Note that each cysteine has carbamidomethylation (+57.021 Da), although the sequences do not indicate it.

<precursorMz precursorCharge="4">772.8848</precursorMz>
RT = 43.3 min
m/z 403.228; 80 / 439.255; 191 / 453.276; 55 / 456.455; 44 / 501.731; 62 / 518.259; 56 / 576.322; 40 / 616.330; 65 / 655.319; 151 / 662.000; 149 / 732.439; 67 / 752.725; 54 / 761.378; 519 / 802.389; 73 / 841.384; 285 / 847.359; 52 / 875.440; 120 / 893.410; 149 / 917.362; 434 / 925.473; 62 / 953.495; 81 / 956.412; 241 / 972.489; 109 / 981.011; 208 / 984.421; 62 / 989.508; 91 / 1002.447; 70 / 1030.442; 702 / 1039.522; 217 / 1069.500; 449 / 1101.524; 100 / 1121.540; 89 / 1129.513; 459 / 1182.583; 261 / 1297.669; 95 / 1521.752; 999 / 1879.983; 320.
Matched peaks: y3 +IDR 403.228; y4 +D 518.259; y5 +H 655.319; y7 +GE 841.384; y8 +D 956.412; y9 +L 1069.500; y10 +L 1182.583; y13 +PEI 1521.752; y13^2 761.378; y15^2 +VE 875.440; b9 917.362; b10 +L 1030.442; b11 +V 1129.513; a10 1002.447; a11 1101.524; int PIVE 439.255; int PEIL 453.276
Likeliest peptide: YAAISQDSGLVPIVEPEILLDGEHDIDR with an aluminium ion in place of three protons (+23.958 Da); the site is not settled
Match confidence: 40%
Alternative assignments: other (60%)

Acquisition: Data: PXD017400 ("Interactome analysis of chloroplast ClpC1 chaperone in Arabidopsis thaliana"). organism=Arabidopsis thaliana. Sample conditions: material: rosette leaf, StrepTactin affinity eluate. The digestion used trypsin. The mass spectrometer was Q Exactive.